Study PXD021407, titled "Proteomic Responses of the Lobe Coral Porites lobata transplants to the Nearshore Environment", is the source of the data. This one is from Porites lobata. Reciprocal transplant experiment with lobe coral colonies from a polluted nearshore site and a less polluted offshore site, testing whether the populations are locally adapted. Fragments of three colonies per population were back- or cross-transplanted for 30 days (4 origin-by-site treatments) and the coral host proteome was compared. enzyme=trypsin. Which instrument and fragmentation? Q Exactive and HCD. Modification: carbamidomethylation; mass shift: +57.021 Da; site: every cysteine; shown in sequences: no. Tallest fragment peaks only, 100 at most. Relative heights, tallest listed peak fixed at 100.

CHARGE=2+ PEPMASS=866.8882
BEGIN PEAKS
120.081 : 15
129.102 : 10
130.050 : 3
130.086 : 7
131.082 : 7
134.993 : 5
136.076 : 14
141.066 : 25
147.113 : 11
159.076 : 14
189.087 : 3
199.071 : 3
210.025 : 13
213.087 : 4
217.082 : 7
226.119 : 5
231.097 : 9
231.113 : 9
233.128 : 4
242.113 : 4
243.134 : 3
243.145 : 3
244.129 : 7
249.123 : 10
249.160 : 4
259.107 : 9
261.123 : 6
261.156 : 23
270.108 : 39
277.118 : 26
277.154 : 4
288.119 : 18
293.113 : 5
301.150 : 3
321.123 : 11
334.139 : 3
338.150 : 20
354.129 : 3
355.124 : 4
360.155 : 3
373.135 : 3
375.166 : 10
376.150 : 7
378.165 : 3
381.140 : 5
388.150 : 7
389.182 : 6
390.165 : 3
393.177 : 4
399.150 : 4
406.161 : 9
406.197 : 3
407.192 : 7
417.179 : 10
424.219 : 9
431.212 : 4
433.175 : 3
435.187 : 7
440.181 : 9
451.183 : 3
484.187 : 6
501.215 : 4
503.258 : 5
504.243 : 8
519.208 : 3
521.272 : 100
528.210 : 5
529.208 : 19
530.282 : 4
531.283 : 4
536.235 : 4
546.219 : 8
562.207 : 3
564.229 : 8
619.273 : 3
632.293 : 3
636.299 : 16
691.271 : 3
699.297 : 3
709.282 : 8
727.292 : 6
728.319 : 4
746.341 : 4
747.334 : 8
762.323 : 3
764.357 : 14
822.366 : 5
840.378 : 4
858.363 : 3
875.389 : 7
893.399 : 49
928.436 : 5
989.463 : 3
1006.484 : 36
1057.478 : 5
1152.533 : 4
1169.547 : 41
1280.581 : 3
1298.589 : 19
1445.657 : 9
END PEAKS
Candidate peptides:
  GTEFEYIEQDPYNK (0.99)
Chemical formula: C78H109N17O28
Calculated mass: 1731.7628 Da
Mass error: -0.5 ppm
Cleavages seen: 12 of 13
Taxon: Porites lobata
Precursor neutral mass: 1731.762 Da
Peak labels: 120.081 [imm. F], 129.102 [y_1-H2O], 130.086 [y_1-NH3], 131.082 [a_2], 136.076 [imm. Y], 141.066 [b_2-H2O], 147.113 [y_1], 159.076 [b_2], 213.087 [internal DP], 231.097 [internal TE], 233.128 [internal PY-CO], 243.134 [internal IE], 243.145 [y_2-H2O], 244.129 [y_2-NH3], 249.123 [internal EF-CO], 249.160 [internal YI-CO], 259.107 [internal EF-H2O], 261.123 [internal PY], 261.156 [y_2], 270.108 [b_3-H2O], 277.118 [internal EF], 277.154 [internal YI], 288.119 [b_3], 293.113 [internal EY], 355.124 [internal EQD-H2O], 360.155 [internal TEF-H2O], 373.135 [internal EQD], 375.166 [internal PYN], 376.150 [internal DPY], 378.165 [internal TEF], 388.150 [internal EFE-H2O], 406.161 [internal EFE], 406.197 [internal EYI], 407.192 [y_3-NH3], 417.179 [b_4-H2O], 424.219 [y_3], 435.187 [b_4], 440.181 [internal FEY], 503.258 [y_4-H2O], 504.243 [y_4-NH3], 521.272 [y_4], 536.235 [a_5], 546.219 [b_5-H2O], 564.229 [b_5], 619.273 [y_5-NH3], 636.299 [y_5], 699.297 [a_6], 709.282 [b_6-H2O], 727.292 [b_6], 746.341 [y_6-H2O], 747.334 [y_6-NH3], 764.357 [y_6], 822.366 [b_7-H2O], 840.378 [b_7], 875.389 [y_7-H2O], 893.399 [y_7], 989.463 [y_8-NH3], 1006.484 [y_8], 1169.547 [y_9], 1280.581 [y_10-H2O], 1298.589 [y_10], 1445.657 [y_11]